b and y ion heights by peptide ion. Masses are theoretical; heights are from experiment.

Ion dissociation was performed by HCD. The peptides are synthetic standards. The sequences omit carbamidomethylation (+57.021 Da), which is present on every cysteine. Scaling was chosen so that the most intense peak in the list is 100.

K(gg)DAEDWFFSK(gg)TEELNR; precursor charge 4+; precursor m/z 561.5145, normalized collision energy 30
175.119	11	y(1)
289.162	27	y(2)
358.172	11	b(2)
402.246	32	y(3)
413.211	5	y(9)+++
429.209	14	b(3)
430.183	3	b(6)++
462.233	4	y(10)+++
502.262	37	y(7)++
531.289	48	y(4)
545.778	67	y(8)++
558.252	18	b(4)
619.312	96	y(9)++
660.331	41	y(5)
673.279	65	b(5)
692.846	33	y(10)++
761.379	100	y(6)
859.358	87	b(6)
1003.517	15	y(7)
1006.427	23	b(7)
1090.549	18	y(8)
1237.617	3	y(9)

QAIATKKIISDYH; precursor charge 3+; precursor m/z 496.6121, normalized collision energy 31
156.077	100	y(1)
200.103	8	b(2)
313.187	5	b(3)
317.645	2	y(5)++
319.140	43	y(2)
434.167	6	y(3)
438.235	7	y(7)++
485.272	6	b(5)
502.282	7	y(8)++
521.199	32	y(4)
552.806	10	y(9)++
588.325	26	y(10)++
613.367	2	b(6)
634.283	32	y(5)
644.867	18	y(11)++
680.385	7	y(12)++
747.367	18	y(6)
875.462	7	y(7)

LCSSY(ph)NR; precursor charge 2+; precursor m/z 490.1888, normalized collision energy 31
175.119	13	y(1)
274.122	14	b(2)
433.647	18	y(6)++
619.224	20	y(4)
706.256	100	y(5)
866.286	18	y(6)

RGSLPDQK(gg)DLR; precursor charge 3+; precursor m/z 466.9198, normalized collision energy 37
175.119	21	y(1)
214.130	3	b(2)
288.203	98	y(2)
301.162	27	b(3)
403.230	32	y(3)
414.246	100	b(4)
493.257	1	y(7)++
511.299	2	b(5)
626.326	43	b(6)
645.368	14	y(4)
754.384	6	b(7)
773.426	8	y(5)
888.453	8	y(6)
985.506	2	y(7)

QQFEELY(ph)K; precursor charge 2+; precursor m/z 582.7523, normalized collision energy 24
147.113	11	y(1)
257.124	24	b(2)
390.142	50	y(2)
404.193	4	b(3)
454.694	41	y(6)++
503.227	55	y(3)
518.723	3	y(7)++
632.269	51	y(4)
761.312	53	y(5)
775.362	1	b(6)
908.380	100	y(6)
1018.392	4	b(7)
1036.439	1	y(7)

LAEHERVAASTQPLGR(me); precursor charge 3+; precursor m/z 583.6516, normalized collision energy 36
185.128	15	b(2)
189.135	13	y(1)
226.119	1	b(4)++
228.650	16	y(4)++
246.156	9	y(2)
359.240	8	y(3)
368.690	10	b(6)++
418.225	8	b(7)++
451.230	4	b(4)
453.743	22	b(8)++
456.293	100	y(4)
489.262	15	b(9)++
532.778	9	b(10)++
583.302	12	b(11)++
584.352	11	y(5)
585.341	12	y(11)++
647.331	1	b(12)++
649.862	14	y(12)++
685.399	12	y(6)
718.392	35	y(13)++
736.374	1	b(6)
772.431	11	y(7)
782.913	43	y(14)++
818.432	32	y(15)++
843.468	9	y(8)
906.479	4	b(8)
914.505	6	y(9)
977.516	6	b(9)
1013.574	2	y(10)
1064.548	5	b(10)
1165.596	2	b(11)
1293.655	2	b(12)